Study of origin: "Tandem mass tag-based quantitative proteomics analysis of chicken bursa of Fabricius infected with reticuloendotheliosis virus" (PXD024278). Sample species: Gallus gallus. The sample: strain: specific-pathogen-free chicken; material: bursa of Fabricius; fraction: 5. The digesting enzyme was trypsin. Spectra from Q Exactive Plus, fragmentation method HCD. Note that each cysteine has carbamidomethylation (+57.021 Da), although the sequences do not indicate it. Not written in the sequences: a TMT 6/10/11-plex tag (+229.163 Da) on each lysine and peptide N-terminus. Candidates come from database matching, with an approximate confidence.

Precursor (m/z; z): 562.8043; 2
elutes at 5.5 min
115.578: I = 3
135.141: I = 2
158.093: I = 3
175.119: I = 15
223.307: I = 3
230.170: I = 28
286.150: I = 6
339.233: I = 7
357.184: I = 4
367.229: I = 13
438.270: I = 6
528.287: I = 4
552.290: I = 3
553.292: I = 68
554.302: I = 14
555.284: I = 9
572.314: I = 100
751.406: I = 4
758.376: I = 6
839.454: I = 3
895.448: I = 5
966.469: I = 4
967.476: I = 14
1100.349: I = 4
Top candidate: HADPTAQR
Confidence in the match: 99%
Elemental formula: C44[13C]4H78N15[15N]O15
Matched intensity: 86%
Bonds covered: 5 of 7
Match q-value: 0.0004
Precursor neutral mass: 1123.594 Da
Order not shown by the fragments: P4-T5, A6-Q7
Annotated peaks: 158.09 [y1-NH3], 175.12 [y1], 230.17 [whole tag], 286.15 [y2-NH3], 339.23 [a1], 357.18 [y3-NH3], 367.23 [b1], 438.27 [b2], 553.29 [b3], 554.30 [y5-H2O], 555.28 [y5-NH3], 572.31 [y5], 751.41 [b5], 758.38 [y7]